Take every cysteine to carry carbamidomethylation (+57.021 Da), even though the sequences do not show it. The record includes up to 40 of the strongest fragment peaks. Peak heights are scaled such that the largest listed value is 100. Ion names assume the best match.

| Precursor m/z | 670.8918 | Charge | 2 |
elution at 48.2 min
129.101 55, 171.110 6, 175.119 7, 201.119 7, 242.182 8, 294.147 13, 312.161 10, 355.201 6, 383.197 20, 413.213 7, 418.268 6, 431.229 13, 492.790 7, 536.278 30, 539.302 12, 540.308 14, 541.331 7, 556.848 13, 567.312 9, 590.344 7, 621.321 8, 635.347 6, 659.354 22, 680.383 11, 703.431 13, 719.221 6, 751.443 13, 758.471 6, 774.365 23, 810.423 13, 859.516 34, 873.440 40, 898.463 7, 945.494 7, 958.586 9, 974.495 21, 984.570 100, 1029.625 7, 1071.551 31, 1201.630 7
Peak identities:
129.10 → y_1-H2O
294.15 → b_3-H2O
312.16 → b_3
383.20 → b_4
590.34 → y_5
621.32 → b_7-NH3
703.43 → y_6
751.44 → b_8
859.52 → y_8
958.59 → y_9
1029.63 → y_10
Interpretation: (pyro)-QTVAVGVIKSVEK
Match probability: 90%
Modifications: cyclisation to pyroglutamate on the N-terminus; Molecular formula: C60H105N15O19; Precursor mass error: -1.5 ppm; Cleavages seen: 5 of 12; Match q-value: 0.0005; Measured neutral mass: 1339.769 Da

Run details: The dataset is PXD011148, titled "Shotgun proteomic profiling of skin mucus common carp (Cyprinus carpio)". Derived from Cyprinus carpio. Recorded for this sample: material: skin mucus; treatment: Ichthyophthirius multifiliis exposure by cohabitation; time: 9 days post-exposure; group: exposed 9 days. Digest: trypsin. The mass spectrometer was TripleTOF 5600.